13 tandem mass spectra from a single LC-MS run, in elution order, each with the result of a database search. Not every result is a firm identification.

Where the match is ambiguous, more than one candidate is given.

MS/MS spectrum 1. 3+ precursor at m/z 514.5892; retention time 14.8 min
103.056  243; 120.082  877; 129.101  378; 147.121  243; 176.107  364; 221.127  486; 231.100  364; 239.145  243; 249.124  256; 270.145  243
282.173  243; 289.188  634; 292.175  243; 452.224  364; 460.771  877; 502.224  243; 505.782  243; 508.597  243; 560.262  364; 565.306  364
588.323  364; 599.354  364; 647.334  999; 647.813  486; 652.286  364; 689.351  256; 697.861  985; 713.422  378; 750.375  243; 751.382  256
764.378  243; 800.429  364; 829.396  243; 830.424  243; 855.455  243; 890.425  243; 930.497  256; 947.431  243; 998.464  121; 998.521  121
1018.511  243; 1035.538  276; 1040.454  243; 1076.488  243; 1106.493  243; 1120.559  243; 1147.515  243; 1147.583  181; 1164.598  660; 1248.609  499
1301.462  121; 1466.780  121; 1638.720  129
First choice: FTEEDRKAFEAAK
Chance of being right: 0.99
Error: -4.1 ppm
Measured neutral mass: 1540.746 Da
Ion assignments: 120.082 is immonium F; 221.127 is a2; 249.124 is b2; 289.188 is y3; 460.771 is y8^2; 508.597 is p-H2O^3; 565.306 is y5; 647.334 is y11^2; 697.861 is y12^2; 1035.538 is y9; 1147.583 is y10-NH3; 1164.598 is y10

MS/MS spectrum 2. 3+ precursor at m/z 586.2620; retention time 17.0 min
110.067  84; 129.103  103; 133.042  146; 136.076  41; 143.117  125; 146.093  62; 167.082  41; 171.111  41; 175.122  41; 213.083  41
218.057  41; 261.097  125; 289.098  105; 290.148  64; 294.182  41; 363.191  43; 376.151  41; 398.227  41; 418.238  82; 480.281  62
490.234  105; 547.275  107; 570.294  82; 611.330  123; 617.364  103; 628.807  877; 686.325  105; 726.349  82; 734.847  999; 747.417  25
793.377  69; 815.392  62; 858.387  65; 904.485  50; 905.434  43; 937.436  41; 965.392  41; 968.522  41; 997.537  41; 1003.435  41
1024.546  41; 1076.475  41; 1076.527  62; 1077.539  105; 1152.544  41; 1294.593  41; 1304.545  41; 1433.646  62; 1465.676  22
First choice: AGC[+57.0215]PDYPNRDYSSVR
Chance of being right: 0.90
Error: +0.4 ppm
Measured neutral mass: 1755.764 Da
Ion assignments: 133.042 is immonium C(cam); 136.076 is immonium Y; 175.122 is y1; 289.098 is b3; 376.151 is internal PDY; 490.234 is y8-NH3^2; 547.275 is y9^2; 628.807 is y10^2; 686.325 is y11^2; 726.349 is y6; 734.847 is y12^2; 1076.527 is y9-NH3

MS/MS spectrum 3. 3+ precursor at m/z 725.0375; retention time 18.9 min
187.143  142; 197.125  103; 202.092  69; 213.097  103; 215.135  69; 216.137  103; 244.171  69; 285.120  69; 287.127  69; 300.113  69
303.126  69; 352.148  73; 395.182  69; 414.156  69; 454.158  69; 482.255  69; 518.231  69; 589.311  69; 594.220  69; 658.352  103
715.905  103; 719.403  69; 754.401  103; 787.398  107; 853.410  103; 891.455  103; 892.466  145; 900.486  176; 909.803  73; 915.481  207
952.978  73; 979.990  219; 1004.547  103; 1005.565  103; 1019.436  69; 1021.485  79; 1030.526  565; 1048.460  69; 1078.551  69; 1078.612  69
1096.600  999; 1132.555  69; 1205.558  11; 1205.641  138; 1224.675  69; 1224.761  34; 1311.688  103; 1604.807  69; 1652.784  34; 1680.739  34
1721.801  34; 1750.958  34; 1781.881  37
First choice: ITESNTSESKPVLENATQPK
Chance of being right: 0.90
Error: -0.2 ppm
Measured neutral mass: 2172.091 Da
Ion assignments: 187.143 is a2; 197.125 is b2-H2O; 215.135 is b2; 216.137 is internal SK; 658.352 is y6; 787.398 is y7; 900.486 is y8; 915.481 is y17^2; 979.990 is y18^2; 1030.526 is y19^2; 1096.600 is y10; 1224.675 is y11

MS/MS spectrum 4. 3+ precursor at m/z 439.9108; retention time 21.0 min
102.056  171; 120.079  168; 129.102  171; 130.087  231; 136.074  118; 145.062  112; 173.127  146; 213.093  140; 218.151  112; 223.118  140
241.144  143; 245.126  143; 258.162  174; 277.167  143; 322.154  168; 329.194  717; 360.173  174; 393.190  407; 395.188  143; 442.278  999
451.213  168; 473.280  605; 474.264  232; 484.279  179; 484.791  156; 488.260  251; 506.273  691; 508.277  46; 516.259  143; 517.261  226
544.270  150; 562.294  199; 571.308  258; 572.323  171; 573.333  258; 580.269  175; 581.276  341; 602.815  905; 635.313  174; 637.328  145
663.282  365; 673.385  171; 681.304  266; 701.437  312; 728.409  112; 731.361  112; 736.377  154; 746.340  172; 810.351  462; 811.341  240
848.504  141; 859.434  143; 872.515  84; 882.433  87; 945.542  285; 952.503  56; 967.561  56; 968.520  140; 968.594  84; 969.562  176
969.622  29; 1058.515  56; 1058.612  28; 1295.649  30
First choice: ISGDPFKVQQAK
Chance of being right: 0.99
Error: +1.3 ppm
Measured neutral mass: 1316.711 Da
Ion assignments: 120.079 is immonium F; 129.102 is y1-H2O; 130.087 is y1-NH3; 173.127 is a2; 218.151 is y2; 473.280 is y8^2; 474.264 is y4; 573.333 is y5; 602.815 is y11^2; 701.437 is y6; 728.409 is internal PFKVQQ; 848.504 is y7; 945.542 is y8

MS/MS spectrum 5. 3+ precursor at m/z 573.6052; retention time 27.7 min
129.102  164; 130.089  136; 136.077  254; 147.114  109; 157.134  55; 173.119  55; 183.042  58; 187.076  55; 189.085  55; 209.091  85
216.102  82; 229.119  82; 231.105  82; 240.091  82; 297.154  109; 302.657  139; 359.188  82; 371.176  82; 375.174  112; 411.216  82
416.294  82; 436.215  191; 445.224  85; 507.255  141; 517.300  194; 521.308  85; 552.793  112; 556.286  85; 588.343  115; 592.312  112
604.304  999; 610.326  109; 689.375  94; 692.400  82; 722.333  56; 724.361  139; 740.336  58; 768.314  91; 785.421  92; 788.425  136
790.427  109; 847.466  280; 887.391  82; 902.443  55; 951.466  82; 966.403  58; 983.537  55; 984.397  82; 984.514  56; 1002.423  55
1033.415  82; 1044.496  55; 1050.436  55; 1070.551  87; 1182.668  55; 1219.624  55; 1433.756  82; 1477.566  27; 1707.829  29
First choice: SGYSSQSAYALPASSSR
Chance of being right: 0.90
Error: +1.8 ppm
Measured neutral mass: 1717.794 Da
Ion assignments: 136.077 is immonium Y; 302.657 is y6^2; 436.215 is y4; 507.255 is y5; 604.304 is y6; 768.314 is b8; 788.425 is y8; 984.397 is b10-H2O; 1002.423 is b10; 1219.624 is y12-H2O

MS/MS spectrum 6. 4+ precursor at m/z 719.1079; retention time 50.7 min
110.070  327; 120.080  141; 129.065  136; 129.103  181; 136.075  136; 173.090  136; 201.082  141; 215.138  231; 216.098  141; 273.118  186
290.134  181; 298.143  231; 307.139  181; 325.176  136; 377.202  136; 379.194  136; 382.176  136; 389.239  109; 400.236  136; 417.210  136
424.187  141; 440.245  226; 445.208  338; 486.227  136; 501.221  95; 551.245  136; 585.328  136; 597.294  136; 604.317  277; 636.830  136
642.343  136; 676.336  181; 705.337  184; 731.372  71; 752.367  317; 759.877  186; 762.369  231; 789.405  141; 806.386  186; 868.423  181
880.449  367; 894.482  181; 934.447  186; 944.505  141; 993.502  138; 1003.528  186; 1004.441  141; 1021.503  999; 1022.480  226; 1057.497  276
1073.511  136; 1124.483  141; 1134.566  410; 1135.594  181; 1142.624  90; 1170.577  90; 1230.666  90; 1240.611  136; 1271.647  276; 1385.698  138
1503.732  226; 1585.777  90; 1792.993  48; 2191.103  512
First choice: TNGPAELPEGYKLTMHISQTTSENVR
Chance of being right: 0.90
Error: -0.0 ppm
Measured neutral mass: 2872.402 Da
Ion assignments: 110.070 is immonium H; 136.075 is immonium Y; 216.098 is b2; 273.118 is b3; 290.134 is internal TTS; 424.187 is b5-NH3; 604.317 is y5; 752.367 is y13^2; 762.369 is b8-H2O; 806.386 is y7; 934.447 is y8; 1021.503 is y9; 1134.566 is y10; 1170.577 is b22-NH3^2; 1271.647 is y11; 1503.732 is y13; 1585.777 is b15-NH3; 2191.103 is y19

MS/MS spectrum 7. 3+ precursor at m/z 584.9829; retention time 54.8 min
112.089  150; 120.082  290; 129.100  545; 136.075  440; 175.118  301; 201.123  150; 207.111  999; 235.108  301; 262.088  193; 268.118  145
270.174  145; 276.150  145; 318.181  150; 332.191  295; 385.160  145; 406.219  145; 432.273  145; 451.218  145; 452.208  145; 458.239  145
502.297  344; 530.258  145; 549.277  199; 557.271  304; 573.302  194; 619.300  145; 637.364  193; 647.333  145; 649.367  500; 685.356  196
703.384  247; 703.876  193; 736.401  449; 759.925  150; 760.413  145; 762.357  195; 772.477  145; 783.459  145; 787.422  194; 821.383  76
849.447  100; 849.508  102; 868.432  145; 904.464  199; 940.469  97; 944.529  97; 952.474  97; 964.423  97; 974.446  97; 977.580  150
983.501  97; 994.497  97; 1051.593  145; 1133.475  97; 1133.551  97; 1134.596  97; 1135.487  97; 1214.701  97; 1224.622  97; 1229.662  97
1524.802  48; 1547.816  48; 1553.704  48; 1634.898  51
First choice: SFLDQGKQLSFAVANK
Chance of being right: 0.90
Error: +3.6 ppm
Measured neutral mass: 1751.927 Da
Ion assignments: 120.082 is immonium F; 207.111 is a2; 235.108 is b2; 318.181 is internal FAV; 332.191 is y3; 502.297 is y5; 649.367 is y6; 703.384 is y13^2; 736.401 is y7; 759.925 is y14^2; 904.464 is b8

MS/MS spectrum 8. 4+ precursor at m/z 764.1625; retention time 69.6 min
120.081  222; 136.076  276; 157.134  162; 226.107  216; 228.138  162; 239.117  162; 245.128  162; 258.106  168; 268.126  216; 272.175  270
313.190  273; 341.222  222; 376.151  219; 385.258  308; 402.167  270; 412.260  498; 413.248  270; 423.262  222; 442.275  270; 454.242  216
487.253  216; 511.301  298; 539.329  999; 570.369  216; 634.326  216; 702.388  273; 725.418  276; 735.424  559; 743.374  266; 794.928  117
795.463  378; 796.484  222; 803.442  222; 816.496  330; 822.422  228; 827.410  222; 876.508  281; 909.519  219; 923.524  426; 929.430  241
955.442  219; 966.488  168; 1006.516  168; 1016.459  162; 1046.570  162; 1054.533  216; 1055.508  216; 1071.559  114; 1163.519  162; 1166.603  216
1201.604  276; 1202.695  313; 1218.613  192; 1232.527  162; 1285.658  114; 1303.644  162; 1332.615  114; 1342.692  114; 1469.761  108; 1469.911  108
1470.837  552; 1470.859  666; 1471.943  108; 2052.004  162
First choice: KYGGPPPEEVFTGPQPGIGTEVFVGKIPR
Chance of being right: 0.90
Error: +6.1 ppm
Measured neutral mass: 3052.621 Da
Ion assignments: 120.081 is immonium F; 136.076 is immonium Y; 272.175 is y2; 385.258 is y3; 570.369 is y5; 735.424 is y14^2; 816.496 is y7; 876.508 is y17^2; 955.442 is b9; 1054.533 is b10; 1201.604 is b11; 1202.695 is y11

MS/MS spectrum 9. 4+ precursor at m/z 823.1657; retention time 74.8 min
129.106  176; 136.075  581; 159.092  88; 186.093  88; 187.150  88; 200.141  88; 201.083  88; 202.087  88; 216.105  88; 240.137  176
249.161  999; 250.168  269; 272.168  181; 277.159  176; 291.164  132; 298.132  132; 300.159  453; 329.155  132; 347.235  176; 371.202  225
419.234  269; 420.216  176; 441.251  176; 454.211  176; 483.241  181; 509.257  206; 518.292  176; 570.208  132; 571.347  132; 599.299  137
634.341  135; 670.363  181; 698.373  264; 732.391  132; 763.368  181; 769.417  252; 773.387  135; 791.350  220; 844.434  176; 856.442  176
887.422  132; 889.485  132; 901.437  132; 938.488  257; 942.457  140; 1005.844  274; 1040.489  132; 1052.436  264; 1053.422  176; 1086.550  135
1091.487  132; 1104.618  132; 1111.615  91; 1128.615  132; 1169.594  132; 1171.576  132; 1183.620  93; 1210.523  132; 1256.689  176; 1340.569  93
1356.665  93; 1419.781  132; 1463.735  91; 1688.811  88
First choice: KVGAENVAIVEPSEM[+15.9949]HYYQPIWTLVGAGSK
Chance of being right: 0.60
Measured neutral mass: 3288.634 Da
Ion assignments: 136.075 is immonium Y; 159.092 is immonium W; 291.164 is y3; 300.159 is b6^2; 518.292 is y6; 599.299 is b6; 698.373 is b7; 769.417 is b8; 1111.615 is y11-NH3; 1128.615 is y11; 1256.689 is y12

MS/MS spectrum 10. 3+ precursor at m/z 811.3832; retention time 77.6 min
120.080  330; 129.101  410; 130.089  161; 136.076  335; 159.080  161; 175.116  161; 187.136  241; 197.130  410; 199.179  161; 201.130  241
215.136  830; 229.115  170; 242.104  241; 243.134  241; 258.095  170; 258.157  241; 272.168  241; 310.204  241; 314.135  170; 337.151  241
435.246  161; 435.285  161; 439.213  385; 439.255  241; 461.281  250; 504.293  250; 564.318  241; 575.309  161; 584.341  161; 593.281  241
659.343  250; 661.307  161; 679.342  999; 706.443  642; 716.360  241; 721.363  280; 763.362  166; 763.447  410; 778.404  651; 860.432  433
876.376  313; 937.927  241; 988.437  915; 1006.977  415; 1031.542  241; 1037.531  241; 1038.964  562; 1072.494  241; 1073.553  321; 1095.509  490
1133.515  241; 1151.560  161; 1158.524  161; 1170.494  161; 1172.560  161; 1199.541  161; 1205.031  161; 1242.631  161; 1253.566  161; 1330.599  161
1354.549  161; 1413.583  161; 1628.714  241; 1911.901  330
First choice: ELLTTM[+15.9949]GDRFTDEEVDELFR
Chance of being right: 0.90
Error: +2.6 ppm
Measured neutral mass: 2431.128 Da
Ion assignments: 120.080 is immonium F; 175.116 is y1; 215.136 is a2; 243.134 is b2; 439.255 is b4-H2O; 564.318 is y4; 679.342 is y5; 778.404 is y6; 937.927 is y15^2; 988.437 is y16^2; 1038.964 is y17^2; 1095.509 is y18^2; 1133.515 is y9-H2O

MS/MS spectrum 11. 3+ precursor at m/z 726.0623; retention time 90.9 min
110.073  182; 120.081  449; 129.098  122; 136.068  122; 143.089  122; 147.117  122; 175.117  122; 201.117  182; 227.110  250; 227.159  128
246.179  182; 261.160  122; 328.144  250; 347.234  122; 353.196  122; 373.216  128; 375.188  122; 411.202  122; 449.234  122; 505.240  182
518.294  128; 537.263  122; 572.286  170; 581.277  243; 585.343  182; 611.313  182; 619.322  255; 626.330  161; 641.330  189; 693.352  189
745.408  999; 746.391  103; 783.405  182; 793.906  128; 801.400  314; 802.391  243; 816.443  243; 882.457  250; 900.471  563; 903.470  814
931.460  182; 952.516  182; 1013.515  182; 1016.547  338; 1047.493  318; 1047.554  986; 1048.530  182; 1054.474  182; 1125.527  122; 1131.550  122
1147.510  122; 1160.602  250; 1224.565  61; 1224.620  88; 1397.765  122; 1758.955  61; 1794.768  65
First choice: ESVKEDLVFILSAPETASLK
Chance of being right: 0.90
Error: -1.1 ppm
Measured neutral mass: 2175.165 Da
Ion assignments: 120.081 is immonium F; 261.160 is internal FI; 347.234 is y3; 373.216 is y7^2; 745.408 is y7; 801.400 is b7; 816.443 is y8; 882.457 is b8-H2O; 900.471 is b8; 903.470 is y9; 1016.547 is y10; 1047.554 is b9; 1160.602 is b10

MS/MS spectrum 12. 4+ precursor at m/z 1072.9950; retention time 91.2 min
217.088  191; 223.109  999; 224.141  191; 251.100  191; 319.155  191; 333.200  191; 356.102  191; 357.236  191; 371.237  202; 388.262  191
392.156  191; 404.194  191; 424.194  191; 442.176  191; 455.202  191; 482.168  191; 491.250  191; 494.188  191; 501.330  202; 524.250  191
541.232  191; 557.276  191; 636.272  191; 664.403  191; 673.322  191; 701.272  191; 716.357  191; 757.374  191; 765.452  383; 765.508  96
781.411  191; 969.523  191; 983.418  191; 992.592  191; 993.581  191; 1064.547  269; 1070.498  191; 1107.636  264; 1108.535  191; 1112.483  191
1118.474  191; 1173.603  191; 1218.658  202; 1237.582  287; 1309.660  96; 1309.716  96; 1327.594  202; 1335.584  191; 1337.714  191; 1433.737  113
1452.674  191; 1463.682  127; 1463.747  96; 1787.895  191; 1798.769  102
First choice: SYFDEEM[+15.9949]NQILKDEGDDTKGFFDPNTEDNLTYLQLK
Chance of being right: 0.60
Measured neutral mass: 4287.951 Da
Ion assignments: 223.109 is a2; 251.100 is b2; 388.262 is y3; 501.330 is y4; 664.403 is y5; 765.452 is y6; 992.592 is y8; 1218.658 is y10-H2O; 1237.582 is y21^2; 1337.714 is y11; 1433.737 is y12-H2O; 1798.769 is b15-NH3

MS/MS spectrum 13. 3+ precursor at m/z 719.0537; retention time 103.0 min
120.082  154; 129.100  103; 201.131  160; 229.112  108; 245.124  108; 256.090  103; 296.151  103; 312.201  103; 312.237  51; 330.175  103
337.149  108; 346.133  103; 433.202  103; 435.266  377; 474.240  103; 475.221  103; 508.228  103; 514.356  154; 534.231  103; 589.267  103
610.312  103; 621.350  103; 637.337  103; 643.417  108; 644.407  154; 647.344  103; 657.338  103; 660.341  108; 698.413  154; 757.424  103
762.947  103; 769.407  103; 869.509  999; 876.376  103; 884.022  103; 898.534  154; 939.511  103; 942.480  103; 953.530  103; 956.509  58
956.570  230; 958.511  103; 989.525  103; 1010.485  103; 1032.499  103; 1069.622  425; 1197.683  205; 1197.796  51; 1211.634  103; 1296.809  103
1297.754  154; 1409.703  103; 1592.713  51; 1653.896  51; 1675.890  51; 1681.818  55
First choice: DGESLEDLVKLSPEELLLR
Chance of being right: 0.90
Error: -1.3 ppm
Measured neutral mass: 2154.139 Da
Ion assignments: 435.266 is y7^2; 643.417 is y5; 762.947 is y13^2; 869.509 is y7; 884.022 is y15^2; 939.511 is y8-NH3; 1069.622 is y9; 1296.809 is y11

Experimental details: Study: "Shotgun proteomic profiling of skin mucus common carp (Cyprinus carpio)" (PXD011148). Sampled organism(s): Cyprinus carpio. Mucus solubilized in urea/thiourea/CHAPS lysis buffer, sonicated; 1D SDS-PAGE, silver staining, in-gel trypsin digestion; nano-LC on a 25 cm PepMap C18 column, TripleTOF 5600+ with IDA library runs and SWATH quantification. Recorded for this sample: material: skin mucus; treatment: non-exposed control; group: non-exposed control. Digestion: trypsin. The instrument in this experiment was TripleTOF 5600.